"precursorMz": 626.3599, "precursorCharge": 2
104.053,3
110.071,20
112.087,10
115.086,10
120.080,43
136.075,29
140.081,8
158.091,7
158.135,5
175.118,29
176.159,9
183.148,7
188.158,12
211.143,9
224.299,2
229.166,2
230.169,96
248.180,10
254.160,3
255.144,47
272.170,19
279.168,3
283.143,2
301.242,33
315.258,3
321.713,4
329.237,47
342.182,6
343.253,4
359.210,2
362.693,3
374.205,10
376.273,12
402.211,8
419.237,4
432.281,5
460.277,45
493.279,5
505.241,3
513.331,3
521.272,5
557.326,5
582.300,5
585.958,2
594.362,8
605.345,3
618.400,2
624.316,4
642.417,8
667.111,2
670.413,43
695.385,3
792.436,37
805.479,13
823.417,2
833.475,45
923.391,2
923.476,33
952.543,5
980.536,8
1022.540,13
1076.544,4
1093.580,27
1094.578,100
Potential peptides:
1. (tmt)-VMPIYFPR - secure
Matched intensity: 70%; Bonds covered: 7 of 7; Residues whose order the peaks leave open: none
Fragment assignments: immonium M at 104.053 | immonium R-NH3 at 112.087 | immonium F at 120.080 | immonium Y at 136.075 | y1-NH3 at 158.091 | y1 at 175.118 | internal-PI-CO at 183.148 | internal-PI at 211.143 | cleaved tag at 230.169 | y2-H2O at 254.160 | y2-NH3 at 255.144 | y2 at 272.170 | y4-NH3++ at 283.143 | a1 at 301.242 | b1 at 329.237 | internal-MPI at 342.182 | internal-PIY at 374.205 | y3-NH3 at 402.211 | y3 at 419.237 | a2 at 432.281 | b2 at 460.277 | internal-PIYF at 521.272 | b3 at 557.326 | y4 at 582.300 | a4 at 642.417 | b4 at 670.413 | y5 at 695.385 | y6 at 792.436 | a5 at 805.479 | b5 at 833.475 | y7 at 923.476 | a6 at 952.543 | b6 at 980.536

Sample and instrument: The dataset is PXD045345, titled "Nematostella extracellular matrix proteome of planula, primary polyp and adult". Taxon: Nematostella vectensis. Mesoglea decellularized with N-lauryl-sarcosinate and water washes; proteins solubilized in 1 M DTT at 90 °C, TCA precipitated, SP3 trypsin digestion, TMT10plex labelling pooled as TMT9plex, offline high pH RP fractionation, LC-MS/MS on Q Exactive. Conditions of this sample: material: decellularized mesoglea (extracellular matrix). Digestion was done with trypsin. The peptides were measured on Q Exactive.